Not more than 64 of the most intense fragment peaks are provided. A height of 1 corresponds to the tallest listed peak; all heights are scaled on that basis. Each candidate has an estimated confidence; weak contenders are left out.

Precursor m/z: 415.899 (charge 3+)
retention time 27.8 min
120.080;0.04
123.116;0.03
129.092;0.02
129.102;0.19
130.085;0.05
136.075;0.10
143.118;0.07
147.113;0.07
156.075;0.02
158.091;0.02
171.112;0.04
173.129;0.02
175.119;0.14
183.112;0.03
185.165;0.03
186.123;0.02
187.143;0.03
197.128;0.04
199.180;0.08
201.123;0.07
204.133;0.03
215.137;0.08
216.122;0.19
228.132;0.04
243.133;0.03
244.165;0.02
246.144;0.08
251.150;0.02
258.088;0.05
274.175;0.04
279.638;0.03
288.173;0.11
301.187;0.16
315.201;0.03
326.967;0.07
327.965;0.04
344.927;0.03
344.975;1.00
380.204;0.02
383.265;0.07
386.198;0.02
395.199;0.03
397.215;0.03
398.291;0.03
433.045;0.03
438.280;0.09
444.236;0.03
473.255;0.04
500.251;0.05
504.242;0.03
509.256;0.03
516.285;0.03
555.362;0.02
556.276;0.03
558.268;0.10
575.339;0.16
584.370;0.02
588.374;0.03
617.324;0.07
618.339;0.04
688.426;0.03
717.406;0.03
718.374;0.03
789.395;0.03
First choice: RPIAHLPC[+57.0215]PGK
Conf.: 99%
Chemical formula: C55H92N18O13S
Species: Homo sapiens
Order not fixed by the main ion series: R1-A4, P7-C8
Matched peaks: 129.102 [y(1)-H2O], 130.085 [y(1)-NH3], 147.113 [y(1)], 175.119 [b(3)-H2O 2+], 186.123 [y(2)-H2O], 204.133 [y(2)], 279.638 [y(5) 2+], 288.173 [b(5) 2+], 301.187 [y(3)], 438.280 [b(4)], 473.255 [b(8) 2+], 558.268 [y(5)], 575.339 [b(5)], 688.426 [b(6)]

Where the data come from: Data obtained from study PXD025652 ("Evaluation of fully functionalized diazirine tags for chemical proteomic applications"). Sample species: Homo sapiens. Click to biotin-azide, streptavidin enrichment, on-bead trypsin digestion, TMT10 labeling, high-pH fractionation, nanoLC on Orbitrap Fusion Lumos with MS3 quantification. The protease here was trypsin. Mass spectrometer Orbitrap Fusion Lumos, fragmentation HCD.